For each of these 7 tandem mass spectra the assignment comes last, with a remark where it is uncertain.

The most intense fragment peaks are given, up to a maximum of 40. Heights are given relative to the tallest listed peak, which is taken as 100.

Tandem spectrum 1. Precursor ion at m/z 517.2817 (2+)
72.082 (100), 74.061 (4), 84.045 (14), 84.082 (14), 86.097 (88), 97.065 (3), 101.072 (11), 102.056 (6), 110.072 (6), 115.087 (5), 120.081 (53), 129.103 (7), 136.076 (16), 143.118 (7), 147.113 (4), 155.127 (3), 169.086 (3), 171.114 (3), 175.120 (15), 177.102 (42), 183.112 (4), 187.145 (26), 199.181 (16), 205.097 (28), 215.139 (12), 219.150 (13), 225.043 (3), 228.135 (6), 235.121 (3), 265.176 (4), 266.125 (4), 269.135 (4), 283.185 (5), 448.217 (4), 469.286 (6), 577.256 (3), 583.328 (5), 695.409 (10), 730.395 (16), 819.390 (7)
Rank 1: GFVFNSVQK[Label:13C(6)15N(2)] (prob. 0.90)
Precursor error: +0.5 ppm
Matched intensity: 51%
Fragment ions:
ion	m/z
imm V	72.08
imm Q-NH3	84.05
imm Q	101.07
imm F	120.08
y1	155.13
a2	177.10
b2	205.10
int VQ	228.14
y2-H2O	265.18
y2	283.19
int VFNS	448.22
y4	469.29
y5	583.33
y6	730.40

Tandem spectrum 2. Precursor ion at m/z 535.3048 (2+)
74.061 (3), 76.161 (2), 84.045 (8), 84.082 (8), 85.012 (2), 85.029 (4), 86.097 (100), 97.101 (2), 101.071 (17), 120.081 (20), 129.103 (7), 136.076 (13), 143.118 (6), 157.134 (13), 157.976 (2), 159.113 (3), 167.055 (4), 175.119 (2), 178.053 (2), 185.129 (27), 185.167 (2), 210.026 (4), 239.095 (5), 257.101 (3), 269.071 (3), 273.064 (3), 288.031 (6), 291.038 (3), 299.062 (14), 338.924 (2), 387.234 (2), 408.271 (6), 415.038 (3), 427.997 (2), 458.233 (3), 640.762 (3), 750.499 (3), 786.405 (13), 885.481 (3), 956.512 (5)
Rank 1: LAVSLQSESK[Label:13C(6)15N(2)] (prob. 0.55)
Fragment ions:
ion	m/z
imm E-H2O	84.05
imm L/I	86.10
imm Q	101.07
a2	157.13
b2	185.13
y4	458.23
y7	786.41
y8	885.48
y9	956.51

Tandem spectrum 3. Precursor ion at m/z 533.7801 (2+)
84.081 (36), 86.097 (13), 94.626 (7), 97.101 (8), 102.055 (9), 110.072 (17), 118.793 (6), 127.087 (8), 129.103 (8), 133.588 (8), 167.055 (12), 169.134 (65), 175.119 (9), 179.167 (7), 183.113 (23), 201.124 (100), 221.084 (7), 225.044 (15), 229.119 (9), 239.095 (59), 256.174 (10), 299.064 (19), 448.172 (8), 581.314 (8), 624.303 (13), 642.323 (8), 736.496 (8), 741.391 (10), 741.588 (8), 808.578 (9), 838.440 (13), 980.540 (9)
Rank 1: EVPVQEETK[Label:13C(6)15N(2)] (prob. 0.75)
Fragment ions:
ion	m/z
a1	102.06
a2	201.12
b2	229.12
y2	256.17
y5-H2O	624.30
y5	642.32
y6	741.39
y7	838.44

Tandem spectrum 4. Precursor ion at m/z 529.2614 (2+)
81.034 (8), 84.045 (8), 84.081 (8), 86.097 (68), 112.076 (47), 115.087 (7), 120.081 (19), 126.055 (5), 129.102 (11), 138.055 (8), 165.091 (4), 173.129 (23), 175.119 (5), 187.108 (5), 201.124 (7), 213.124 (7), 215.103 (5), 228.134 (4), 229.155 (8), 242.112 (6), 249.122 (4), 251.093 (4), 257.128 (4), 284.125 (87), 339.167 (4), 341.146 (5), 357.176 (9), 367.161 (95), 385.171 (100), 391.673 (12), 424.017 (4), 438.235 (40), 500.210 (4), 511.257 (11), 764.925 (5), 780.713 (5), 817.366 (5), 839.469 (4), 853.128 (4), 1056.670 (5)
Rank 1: none found

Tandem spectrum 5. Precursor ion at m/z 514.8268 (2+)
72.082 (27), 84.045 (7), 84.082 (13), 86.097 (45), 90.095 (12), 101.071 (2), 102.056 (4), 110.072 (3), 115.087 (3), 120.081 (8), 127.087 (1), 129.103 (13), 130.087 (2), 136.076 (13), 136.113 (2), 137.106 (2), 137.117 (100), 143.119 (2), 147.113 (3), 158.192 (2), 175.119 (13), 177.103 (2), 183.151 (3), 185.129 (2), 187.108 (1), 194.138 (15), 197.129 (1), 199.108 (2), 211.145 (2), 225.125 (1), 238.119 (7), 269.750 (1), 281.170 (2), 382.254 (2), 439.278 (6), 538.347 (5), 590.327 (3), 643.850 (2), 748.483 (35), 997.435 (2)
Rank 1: SGK[Label:13C(6)15N(2)]PLVGGGIK[Label:13C(6)15N(2)] (prob. 0.65)
Fragment ions:
ion	m/z
imm V	72.08
imm L/I	86.10
y1-H2O	137.12
b3	281.17
y4	382.25
y5	439.28
y6	538.35
y8	748.48

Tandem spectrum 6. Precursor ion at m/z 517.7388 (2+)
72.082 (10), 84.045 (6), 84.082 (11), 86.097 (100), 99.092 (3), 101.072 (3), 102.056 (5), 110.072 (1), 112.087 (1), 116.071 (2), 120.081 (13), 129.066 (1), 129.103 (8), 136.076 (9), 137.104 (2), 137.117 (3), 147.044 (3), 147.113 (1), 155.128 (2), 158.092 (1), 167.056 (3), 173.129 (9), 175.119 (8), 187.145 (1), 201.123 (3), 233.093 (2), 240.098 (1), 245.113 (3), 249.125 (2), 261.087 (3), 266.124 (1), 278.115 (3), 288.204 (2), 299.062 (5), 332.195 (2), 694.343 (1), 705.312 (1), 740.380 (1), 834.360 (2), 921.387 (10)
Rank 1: ISENC[Carbamidomethyl]FEK[Label:13C(6)15N(2)] (prob. 0.50)
Fragment ions:
ion	m/z
imm E-H2O	84.05
imm L/I	86.10
imm E	102.06
imm F	120.08
y1-H2O	137.12
y1	155.13
a2	173.13
b2	201.12
y5	705.31
y6	834.36
y7	921.39

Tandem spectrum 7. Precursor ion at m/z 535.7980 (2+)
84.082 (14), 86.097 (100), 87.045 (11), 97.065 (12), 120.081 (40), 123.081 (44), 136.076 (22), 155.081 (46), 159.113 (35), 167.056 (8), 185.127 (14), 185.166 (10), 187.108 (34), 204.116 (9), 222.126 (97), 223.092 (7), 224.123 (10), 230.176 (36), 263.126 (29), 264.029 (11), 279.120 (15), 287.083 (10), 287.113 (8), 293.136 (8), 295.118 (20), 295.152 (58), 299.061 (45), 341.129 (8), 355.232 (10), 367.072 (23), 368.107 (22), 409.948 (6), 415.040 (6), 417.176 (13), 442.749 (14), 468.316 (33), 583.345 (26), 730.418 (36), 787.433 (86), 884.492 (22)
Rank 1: VSPGFDIVAR[Label:13C(6)15N(4)] (prob. 0.99)
Precursor error: +1.8 ppm
Matched intensity: 48%
Fragment ions:
ion	m/z
imm L/I	86.10
imm F	120.08
int PG	155.08
a2	159.11
y1	185.13
b2	187.11
y3	355.23
int PGFD	417.18
y8^2	442.75
y4	468.32
y5	583.35
y6	730.42
y7	787.43
y8	884.49

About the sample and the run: For digestion, trypsin was used. Source instrument: Q Exactive Plus. Multiply charged fragments may be listed at their singly charged m/z, since the data were charge-deconvoluted.